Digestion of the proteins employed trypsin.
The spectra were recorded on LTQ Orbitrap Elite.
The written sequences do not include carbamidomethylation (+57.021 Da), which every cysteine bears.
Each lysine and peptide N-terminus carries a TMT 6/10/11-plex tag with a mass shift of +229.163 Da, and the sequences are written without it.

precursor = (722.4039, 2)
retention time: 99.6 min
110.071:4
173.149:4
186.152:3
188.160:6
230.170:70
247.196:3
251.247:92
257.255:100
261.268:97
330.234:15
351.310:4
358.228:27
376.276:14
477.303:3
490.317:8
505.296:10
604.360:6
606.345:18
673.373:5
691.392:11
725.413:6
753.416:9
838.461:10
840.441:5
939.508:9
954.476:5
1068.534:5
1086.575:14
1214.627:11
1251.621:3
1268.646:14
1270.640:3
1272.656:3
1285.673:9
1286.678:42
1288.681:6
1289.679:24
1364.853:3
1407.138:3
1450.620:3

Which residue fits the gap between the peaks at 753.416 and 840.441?
The residue mass of serine (S) is 87.032, which matches the gap of 87.025.

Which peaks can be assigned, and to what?
376.276 (y1); 490.317 (y2); 604.360 (y3); 691.392 (y4); 838.461 (y5); 939.508 (y6); 1086.575 (y7); 358.228 (b1); 505.296 (b2); 606.345 (b3); 753.416 (b4); 840.441 (b5); 1068.534 (b7); 330.234 (a1); 477.303 (a2); 725.413 (a4); 230.170 (intact tag)

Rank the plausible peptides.
- QFTFSNNK | 99%